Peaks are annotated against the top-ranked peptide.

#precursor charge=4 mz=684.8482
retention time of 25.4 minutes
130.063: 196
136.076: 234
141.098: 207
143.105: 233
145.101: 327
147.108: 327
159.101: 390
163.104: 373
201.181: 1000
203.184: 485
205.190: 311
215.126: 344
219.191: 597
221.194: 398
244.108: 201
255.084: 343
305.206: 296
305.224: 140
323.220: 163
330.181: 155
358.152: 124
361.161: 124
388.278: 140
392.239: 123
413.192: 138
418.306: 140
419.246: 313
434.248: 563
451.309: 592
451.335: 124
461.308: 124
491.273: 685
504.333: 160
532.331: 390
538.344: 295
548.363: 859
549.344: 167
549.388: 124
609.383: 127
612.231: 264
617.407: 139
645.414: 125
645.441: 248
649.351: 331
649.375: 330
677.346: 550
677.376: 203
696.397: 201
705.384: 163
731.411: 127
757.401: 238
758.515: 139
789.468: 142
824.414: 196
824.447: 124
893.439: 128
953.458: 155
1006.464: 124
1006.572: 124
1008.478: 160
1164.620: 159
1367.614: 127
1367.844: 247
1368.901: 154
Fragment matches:
| m/z | ion |
|---|---|
| 305.206 | whole tag |
| 434.248 | b1+ |
| 451.309 | y1+ |
| 491.273 | b2+ |
| 548.363 | y2+ |
| 649.351 | a3+ |
| 677.346 | b3+ |
| 824.414 | b4+ |
| 893.439 | y5+ |
| 953.458 | b5+ |
| 1008.478 | y6+ |
Peptide: [+304.2054]-EGWFETEIK[+304.2054]DDDDPK[+304.2054] (99%)
PTMs: an iTRAQ 8-plex tag on the N-terminus, an iTRAQ 8-plex tag on K9 and an iTRAQ 8-plex tag on K15
Formula: C101[13C]21H186N27[15N]3O40
Calculated mass: 2735.4058 Da
Cleavages seen: 9 of 14
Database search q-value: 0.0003
Observed mass: 2735.364 Da
Order not shown by the fragments: T6-K9

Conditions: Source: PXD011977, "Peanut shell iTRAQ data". The specimen is from Arachis hypogaea. Conditions of this sample: run type: fraction series; material: shell; extract: high-pH reversed-phase peptide fraction; itraq channels: mixed treatment conditions. Peptides were produced with trypsin as the protease. The peptides were measured on TripleTOF 5600.